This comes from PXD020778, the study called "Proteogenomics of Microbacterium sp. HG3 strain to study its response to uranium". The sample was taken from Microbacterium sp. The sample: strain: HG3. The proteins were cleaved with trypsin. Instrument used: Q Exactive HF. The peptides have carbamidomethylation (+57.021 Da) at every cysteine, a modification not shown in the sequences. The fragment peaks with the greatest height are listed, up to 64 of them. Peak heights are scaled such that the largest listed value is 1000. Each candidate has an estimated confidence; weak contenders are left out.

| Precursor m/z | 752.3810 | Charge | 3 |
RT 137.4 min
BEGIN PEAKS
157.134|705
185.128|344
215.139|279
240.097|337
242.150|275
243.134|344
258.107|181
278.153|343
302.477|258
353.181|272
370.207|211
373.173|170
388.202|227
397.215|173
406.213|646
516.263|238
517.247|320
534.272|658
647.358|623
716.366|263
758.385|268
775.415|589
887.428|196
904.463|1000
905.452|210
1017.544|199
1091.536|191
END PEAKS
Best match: LATEAFTLEDFLEQLQQMK 99%
Modified residues: none; Monoisotopic mass: 2254.1191 Da; Share of listed intensity explained: 90%; Bond coverage: 9 of 18; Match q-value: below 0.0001; Order not fixed by the main ion series: L1-A2, T3-D10, M18-K19
Matched peaks:
BEGIN PEAKS
157.134|705 a2
185.128|344 b2
215.139|279 internal-TL
240.097|337 internal-EQ-H2O
242.150|275 internal-QL
243.134|344 internal-LE
258.107|181 internal-EQ
278.153|343 y2
302.477|258 ?
353.181|272 ?
370.207|211 internal-QLQ
373.173|170 internal-ATEA
388.202|227 y3-H2O
397.215|173 ?
406.213|646 y3
516.263|238 y4-H2O
517.247|320 y4-NH3
534.272|658 y4
647.358|623 y5
716.366|263 b7-H2O
758.385|268 y6-NH3
775.415|589 y6
887.428|196 y7-NH3
904.463|1000 y7
905.452|210 ?
1017.544|199 y8
1091.536|191 b10
END PEAKS